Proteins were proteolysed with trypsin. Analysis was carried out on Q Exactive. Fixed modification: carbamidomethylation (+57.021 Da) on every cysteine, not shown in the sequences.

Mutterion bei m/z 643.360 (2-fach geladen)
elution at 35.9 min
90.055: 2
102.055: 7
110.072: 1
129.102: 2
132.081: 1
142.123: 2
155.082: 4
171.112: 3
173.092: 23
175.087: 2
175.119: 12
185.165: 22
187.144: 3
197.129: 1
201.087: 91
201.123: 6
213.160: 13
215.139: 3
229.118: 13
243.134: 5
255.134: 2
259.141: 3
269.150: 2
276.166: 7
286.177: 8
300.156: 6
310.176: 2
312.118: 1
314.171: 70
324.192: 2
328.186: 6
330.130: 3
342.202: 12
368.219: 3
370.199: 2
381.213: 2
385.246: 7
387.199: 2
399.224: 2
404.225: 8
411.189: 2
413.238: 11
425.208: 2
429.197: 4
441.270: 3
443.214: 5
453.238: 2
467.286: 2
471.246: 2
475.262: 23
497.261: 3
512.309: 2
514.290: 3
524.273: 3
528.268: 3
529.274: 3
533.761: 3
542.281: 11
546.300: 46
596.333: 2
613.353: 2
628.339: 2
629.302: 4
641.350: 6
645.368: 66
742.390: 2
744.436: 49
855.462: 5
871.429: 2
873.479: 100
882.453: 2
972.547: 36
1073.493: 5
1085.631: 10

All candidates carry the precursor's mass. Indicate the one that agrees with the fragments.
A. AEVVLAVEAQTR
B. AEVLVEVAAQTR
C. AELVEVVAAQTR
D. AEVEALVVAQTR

Choose C, AELVEVVAAQTR. b and y ions that find a matching peak: 9 for A, 13 for B, 15 for C and 8 for D.

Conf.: confident
What each peak is: imm. E at 102.055, internal VA at 171.112, a2 at 173.092, y1 at 175.119, internal LV-CO at 185.165, b2 at 201.087, internal VE-CO at 201.123, internal LV at 213.160, internal VE at 229.118, internal EL at 243.134, y2-NH3 at 259.141, y2 at 276.166, a3 at 286.177, internal VEV-H2O at 310.176, b3 at 314.171, internal ELV-H2O at 324.192, internal VEV at 328.186, internal ELV at 342.202, a4 at 385.246, y3-NH3 at 387.199, internal EVVA at 399.224, y3 at 404.225, b4 at 413.238, internal LVEV at 441.270, internal ELVE at 471.246, y4 at 475.262, a5 at 514.290, b5-H2O at 524.273, y5-NH3 at 529.274, b5 at 542.281, y5 at 546.300, a6 at 613.353, y6-NH3 at 628.339, b6 at 641.350, y6 at 645.368, y7 at 744.436, y8-H2O at 855.462, y8 at 873.479, y9 at 972.547, y10 at 1085.631
Probable second peptide in the scan: LTSDELGFSYR (2+, m/z 644.31): b2 at 215.139, y5 at 629.302, y6 at 742.390, y7 at 871.429, y9 at 1073.493